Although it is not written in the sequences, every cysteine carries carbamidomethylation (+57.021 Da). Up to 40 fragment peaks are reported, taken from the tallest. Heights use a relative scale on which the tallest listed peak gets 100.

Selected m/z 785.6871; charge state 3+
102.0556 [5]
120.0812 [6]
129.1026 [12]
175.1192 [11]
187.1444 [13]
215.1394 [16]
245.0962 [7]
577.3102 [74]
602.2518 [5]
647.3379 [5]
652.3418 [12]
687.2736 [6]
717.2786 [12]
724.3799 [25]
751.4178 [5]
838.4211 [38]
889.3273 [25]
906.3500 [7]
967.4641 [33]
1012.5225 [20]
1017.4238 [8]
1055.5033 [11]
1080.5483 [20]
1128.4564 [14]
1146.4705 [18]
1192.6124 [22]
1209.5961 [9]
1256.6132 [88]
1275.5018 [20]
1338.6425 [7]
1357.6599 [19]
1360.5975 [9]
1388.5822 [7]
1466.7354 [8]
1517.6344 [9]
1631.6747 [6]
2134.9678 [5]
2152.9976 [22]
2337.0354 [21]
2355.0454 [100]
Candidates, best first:
- SDNREDGDKEELENFPFSAR, very strong
Modified residues: none
Chemical formula: C98H147N29O39
Monoisotopic mass: 2354.0411 Da
Backbone bonds with an ion: 12 of 19
Organism: Trypanosoma brucei
Measured neutral mass: 2354.039 Da
Order not fixed by the main ion series: S1-D2, N3-E5, G7-D8, P16-A19
Explained peaks:
175.1192  y1
577.3102  y5
724.3799  y6
838.4211  y7
967.4641  y8
1080.5483  y9
1209.5961  y10
1338.6425  y11
1466.7354  y12
2152.9976  y18
602.2518  b5
717.2786  b6
889.3273  b8
1017.4238  b9
1146.4705  b10
1275.5018  b11
1388.5822  b12
1517.6344  b13
1631.6747  b14
2134.9678  y18-H2O
1128.4564  b10-H2O
1360.5975  a12
2355.0454  prec
102.0556  Imm-E
120.0812  Imm-F

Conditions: In terms of species, the sample is from Trypanosoma brucei. Recorded for this sample: material: cells; time: bloodstream form. Proteins were subjected to digestion with trypsin. Measured on Q Exactive. Processing: isotope clusters collapsed and converted to charge 1; other peaks left as measured.